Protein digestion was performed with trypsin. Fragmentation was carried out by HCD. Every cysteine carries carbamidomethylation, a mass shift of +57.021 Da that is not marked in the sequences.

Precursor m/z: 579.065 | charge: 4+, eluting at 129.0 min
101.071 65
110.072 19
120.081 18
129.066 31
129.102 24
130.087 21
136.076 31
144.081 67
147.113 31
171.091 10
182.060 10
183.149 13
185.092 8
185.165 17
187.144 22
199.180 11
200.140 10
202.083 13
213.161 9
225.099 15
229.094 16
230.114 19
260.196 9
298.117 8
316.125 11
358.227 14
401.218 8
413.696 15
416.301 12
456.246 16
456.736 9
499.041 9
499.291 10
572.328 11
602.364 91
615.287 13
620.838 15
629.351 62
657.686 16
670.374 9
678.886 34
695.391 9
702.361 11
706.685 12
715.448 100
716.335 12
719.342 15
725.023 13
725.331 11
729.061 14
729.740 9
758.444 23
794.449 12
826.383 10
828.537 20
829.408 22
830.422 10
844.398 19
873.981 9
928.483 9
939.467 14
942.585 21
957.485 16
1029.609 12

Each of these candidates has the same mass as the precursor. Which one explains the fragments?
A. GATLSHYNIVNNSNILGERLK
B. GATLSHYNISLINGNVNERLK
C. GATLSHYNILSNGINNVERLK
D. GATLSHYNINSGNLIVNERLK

Chosen: A (GATLSHYNIVNNSNILGERLK). Counting the matched b and y ions gives 20 for A, 13 for B, 13 for C and 13 for D.

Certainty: 99%
Peak identities: a2 101.071, immonium H 110.072, b2 129.066, y1-H2O 129.102, y1-NH3 130.087, immonium Y 136.076, y1 147.113, internal-IV-CO 185.165, y3-NH3++ 200.140, internal-NS 202.083, internal-IV 213.161, internal-SH 225.099, internal-NN 229.094, b3 230.114, y2 260.196, internal-NNS-H2O 298.117, internal-NNS 316.125, y6++ 358.227, b8-H2O++ 413.696, y3 416.301, y10++ 572.328, y5 602.364, y11-NH3++ 620.838, y11++ 629.351, y17+++ 657.686, y12-NH3++ 670.374, y12++ 678.886, y18+++ 695.391, y6 715.448, y19+++ 729.061, b8-H2O 826.383, y7 828.537, b8 844.398, y15++ 873.981, b9-H2O 939.467, y8 942.585, b9 957.485, y9 1029.609